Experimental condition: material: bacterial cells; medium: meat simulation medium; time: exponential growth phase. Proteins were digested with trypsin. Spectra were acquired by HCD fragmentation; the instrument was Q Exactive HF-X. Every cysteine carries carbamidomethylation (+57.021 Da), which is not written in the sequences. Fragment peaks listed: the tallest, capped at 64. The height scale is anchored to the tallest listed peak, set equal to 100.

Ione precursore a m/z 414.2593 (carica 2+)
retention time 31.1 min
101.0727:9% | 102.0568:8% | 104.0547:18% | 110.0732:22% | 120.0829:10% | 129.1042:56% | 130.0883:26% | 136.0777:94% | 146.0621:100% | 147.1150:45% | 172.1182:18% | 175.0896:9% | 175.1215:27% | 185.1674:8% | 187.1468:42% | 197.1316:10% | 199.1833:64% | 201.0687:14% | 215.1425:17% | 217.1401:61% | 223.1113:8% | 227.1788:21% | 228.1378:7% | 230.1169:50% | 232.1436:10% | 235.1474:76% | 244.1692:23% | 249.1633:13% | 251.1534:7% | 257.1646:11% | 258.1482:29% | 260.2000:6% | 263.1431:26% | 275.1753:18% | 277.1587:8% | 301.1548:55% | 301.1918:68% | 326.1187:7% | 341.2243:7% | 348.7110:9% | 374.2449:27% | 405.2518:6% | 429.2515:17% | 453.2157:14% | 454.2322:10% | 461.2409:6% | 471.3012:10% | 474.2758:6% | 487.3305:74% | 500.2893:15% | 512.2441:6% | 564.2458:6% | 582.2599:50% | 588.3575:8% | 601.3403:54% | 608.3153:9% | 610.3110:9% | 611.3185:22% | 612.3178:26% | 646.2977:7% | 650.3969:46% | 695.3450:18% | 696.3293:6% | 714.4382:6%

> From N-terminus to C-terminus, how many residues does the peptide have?
The peptide has 9 residues.

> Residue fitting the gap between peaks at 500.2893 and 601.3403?
The residue matching the gap of 101.0510 is threonine (T), residue mass 101.0477.

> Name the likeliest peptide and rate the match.
LLTAGAPGK
ID confidence: very strong

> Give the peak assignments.
129.1042,y1-H2O+
130.0883,y1-NH3+
147.1150,y1+
199.1833,a2+
227.1788,b2+
230.1169,TAG internal
301.1548,TAGA internal
301.1918,y3+
348.7110,y8-H2O++
405.2518,p-H2O++
429.2515,y5+
500.2893,y6+
601.3403,y7+

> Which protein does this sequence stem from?
ATP-dependent Clp protease proteolytic subunit (clpP, A0A1D2LGV8, Brochothrix thermosphacta), residues 103 to 111.

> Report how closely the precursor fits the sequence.
Using the theoretical m/z of 414.2529, one obtains an error of +15.4 ppm.